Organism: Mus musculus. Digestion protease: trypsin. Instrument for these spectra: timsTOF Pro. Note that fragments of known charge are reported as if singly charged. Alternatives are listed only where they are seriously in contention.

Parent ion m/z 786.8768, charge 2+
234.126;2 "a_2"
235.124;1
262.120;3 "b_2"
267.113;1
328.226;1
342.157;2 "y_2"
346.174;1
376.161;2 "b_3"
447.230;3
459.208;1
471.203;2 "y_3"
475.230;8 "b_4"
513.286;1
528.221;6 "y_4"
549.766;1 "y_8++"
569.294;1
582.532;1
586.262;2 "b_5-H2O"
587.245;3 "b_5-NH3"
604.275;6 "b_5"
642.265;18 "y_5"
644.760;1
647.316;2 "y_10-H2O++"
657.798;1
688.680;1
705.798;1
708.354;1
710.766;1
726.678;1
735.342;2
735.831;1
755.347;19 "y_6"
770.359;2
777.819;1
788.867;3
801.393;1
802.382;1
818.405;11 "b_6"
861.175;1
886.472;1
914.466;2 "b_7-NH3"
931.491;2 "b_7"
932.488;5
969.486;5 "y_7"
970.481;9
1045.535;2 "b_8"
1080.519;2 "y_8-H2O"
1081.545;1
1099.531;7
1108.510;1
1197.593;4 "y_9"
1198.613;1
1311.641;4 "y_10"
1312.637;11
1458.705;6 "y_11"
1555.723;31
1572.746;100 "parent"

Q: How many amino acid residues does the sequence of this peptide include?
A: It contains 12 residues.

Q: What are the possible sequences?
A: NFNVEK[+86.0368]INGEWH (confidence 90%)

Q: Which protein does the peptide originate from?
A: Major urinary protein 11 (Mup11, P04938), residues 28 to 39 (other genes whose proteins hold it: 13).

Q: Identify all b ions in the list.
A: b2, b3, b4, b5, b6, b7 and b8.